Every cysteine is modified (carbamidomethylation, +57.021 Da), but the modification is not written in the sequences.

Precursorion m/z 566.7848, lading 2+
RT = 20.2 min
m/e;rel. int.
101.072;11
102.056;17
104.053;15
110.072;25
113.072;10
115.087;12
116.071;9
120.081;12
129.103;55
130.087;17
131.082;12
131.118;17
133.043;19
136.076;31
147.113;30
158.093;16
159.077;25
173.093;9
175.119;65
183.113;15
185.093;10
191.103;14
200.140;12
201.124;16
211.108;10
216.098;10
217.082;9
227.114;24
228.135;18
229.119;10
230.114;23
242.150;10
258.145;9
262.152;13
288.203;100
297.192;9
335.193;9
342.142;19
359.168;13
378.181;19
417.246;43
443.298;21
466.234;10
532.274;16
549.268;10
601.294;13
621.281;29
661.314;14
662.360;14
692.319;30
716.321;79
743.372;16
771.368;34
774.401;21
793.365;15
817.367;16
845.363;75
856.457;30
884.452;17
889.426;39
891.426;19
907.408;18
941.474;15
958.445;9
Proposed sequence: SRDLEDEIR (99%)
Modified residues: none; Share of listed intensity explained: 42%; Bond coverage: 7 of 8; Source protein: Major antigen-like (LOC116302482, A0A6P8ILJ0); Order taken from the database: S1-R2
Peaks accounted for: 175.12: y1, 288.20: y2, 417.25: y3, 532.27: y4, 661.31: y5, 774.40: y6, 889.43: y7, 359.17: b3, 601.29: b5, 716.32: b6, 845.36: b7, 958.45: b8, 158.09: y1-NH3, 227.11: b2-NH3, 342.14: b3-NH3, 817.37: a7, 102.06: Imm-E
Probably co-isolated: LNNTAGWCAK [z=2] - 147.11: y1, 228.14: b2, 378.18: y3, 621.28: y5, 692.32: y6, 793.37: y7, 907.41: y8

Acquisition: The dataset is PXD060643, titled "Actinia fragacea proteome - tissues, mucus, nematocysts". Sampled organism(s): Actinia fragacea. The sample: extract: SDT buffer protein extract, trypsin digest. The digesting enzyme was trypsin. MS/MS on Q Exactive HF, fragmentation by HCD.